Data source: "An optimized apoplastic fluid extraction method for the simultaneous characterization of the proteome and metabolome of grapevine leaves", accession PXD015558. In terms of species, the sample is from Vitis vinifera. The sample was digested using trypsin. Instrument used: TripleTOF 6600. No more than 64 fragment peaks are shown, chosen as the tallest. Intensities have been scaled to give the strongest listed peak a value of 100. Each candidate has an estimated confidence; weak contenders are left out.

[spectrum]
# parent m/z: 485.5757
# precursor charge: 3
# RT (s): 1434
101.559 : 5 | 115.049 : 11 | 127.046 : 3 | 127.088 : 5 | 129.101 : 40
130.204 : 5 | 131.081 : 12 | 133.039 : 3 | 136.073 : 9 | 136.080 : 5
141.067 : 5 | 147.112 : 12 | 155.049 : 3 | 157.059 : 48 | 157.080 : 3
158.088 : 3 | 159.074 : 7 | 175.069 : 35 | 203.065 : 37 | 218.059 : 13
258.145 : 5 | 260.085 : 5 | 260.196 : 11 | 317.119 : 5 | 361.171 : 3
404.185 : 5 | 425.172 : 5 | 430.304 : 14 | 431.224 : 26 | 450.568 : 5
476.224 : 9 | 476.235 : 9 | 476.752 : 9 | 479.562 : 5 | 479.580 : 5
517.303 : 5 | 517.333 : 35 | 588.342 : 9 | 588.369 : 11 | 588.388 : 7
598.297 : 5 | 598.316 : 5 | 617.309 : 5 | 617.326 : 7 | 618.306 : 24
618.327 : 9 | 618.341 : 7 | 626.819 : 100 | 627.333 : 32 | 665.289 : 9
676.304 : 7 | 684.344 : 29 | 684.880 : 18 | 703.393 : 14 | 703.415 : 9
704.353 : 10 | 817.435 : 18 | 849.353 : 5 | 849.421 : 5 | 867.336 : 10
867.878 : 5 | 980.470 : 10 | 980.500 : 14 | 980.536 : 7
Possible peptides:
1) SDGSKYNDASGILK: very strong
Modified residues: none; Elemental formula: C61H99N17O24; Calculated monoisotopic mass: 1453.7049 Da; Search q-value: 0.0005; Precursor neutral mass: 1453.705 Da; Order not shown by the fragments: S4-K5, G11-I12
Peak annotations:
y1-18: 129.101
internal-AS-28: 131.081
immonium Y: 136.073
internal-AS-18: 141.067
y1: 147.112
internal-AS: 159.074
a2: 175.069
b2: 203.065
internal-SGI: 258.145
b3: 260.085
y2: 260.196
b8-18^2+: 425.172
y4: 430.304
y5: 517.333
y6: 588.369
y11^2+: 598.316
y12^2+: 626.819
y13^2+: 684.344
y7: 703.393
y8: 817.435
b8: 867.336
y9: 980.500